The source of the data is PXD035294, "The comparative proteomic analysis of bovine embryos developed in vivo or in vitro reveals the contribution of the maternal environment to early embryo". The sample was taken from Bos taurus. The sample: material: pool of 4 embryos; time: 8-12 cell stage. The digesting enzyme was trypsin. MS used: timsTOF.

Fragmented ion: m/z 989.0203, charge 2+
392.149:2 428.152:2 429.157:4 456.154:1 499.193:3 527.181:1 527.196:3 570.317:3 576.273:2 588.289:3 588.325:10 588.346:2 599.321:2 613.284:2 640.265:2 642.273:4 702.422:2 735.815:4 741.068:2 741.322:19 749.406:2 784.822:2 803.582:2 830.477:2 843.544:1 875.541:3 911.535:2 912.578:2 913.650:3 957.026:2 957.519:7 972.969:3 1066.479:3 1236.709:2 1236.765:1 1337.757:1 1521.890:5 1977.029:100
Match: [Acetyl]-M[Oxidation]EHAITPLDPLLPSGSLK (90%)
PTMs: acetylation on the N-terminus and oxidation on M1; Error: -1.4 ppm; Share of listed intensity explained: 73%; Cleavages seen: 6 of 17; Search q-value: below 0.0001; From protein: Thiamine pyrophosphokinase 1 (TPK1, Q5E9T4); Location: 1-18; Taxon: Bos taurus; Neutral mass: 1976.026 Da
What each peak is:
1977.029: precursor
741.322: b6
588.325: y6
1521.890: y15
499.193: a4
527.196: b4
1066.479: b9
570.317: y6-H2O
911.535: y9
640.265: b5
428.152: a3
576.273: b5-CH4SO
1236.709: y12
1337.757: y13
456.154: b3